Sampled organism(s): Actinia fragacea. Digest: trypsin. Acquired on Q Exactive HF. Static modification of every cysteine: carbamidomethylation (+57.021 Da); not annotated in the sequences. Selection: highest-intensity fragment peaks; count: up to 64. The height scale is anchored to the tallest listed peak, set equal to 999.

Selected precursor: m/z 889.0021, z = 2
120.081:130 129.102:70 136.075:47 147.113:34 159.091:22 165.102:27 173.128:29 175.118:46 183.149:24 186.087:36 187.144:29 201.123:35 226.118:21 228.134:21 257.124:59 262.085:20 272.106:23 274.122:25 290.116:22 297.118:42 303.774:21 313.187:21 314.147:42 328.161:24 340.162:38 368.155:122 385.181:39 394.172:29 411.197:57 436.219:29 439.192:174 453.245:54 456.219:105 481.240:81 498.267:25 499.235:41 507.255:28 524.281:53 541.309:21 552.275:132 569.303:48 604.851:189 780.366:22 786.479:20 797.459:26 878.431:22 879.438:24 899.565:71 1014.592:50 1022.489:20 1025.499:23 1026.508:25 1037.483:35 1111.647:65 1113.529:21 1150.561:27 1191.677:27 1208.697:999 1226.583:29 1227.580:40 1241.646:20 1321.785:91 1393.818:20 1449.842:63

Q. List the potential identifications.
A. AANAGALPPDLSLINLAR
Confidence: secure, 99%

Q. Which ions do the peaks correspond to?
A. int LS-CO 173.13, y1 175.12, int AN 186.09, int LS 201.12, int IN 228.13, b3 257.12, int AGAL 313.19, int ANAG 314.15, b4 328.16, b5-NH3 368.16, b5 385.18, b6-NH3 439.19, b6 456.22, a7 541.31, b7-NH3 552.28, b7 569.30, y11(2+) 604.85, y7 786.48, b10 878.43, b10 isotope 879.44, y8 899.57, y9 1014.59, y10 1111.65, y11-NH3 1191.68, y11 1208.70, y12 1321.79, y14 1449.84